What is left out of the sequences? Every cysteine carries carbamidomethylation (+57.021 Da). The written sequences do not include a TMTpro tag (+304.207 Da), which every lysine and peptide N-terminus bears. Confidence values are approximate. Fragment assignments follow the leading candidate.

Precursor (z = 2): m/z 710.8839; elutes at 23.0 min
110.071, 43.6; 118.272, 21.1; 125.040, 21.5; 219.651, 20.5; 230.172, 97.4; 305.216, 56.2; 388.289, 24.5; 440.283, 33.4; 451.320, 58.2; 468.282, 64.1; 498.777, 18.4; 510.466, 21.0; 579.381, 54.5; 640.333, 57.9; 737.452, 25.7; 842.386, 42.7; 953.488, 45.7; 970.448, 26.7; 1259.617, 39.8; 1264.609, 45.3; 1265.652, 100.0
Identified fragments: 468.28 (b(1)); 451.32 (y(1)); 640.33 (b(3)); 305.22 (whole tag); 579.38 (y(2)); 953.49 (y(6)); 842.39 (b(5)); 440.28 (a(1)); 970.45 (b(6))
Leading candidate: YGDSDQK (0.98)
Modifications: only the fixed ones
Chemical formula: C49[13C]14H99N11[15N]4O21
Theoretical neutral mass: 1419.7491 Da
Precursor mass error: +2.9 ppm
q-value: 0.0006

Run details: Source organism: Mus musculus. Sample conditions: material: medial prefrontal cortex. The digest was prepared with trypsin. MS instrument: Orbitrap Fusion Lumos.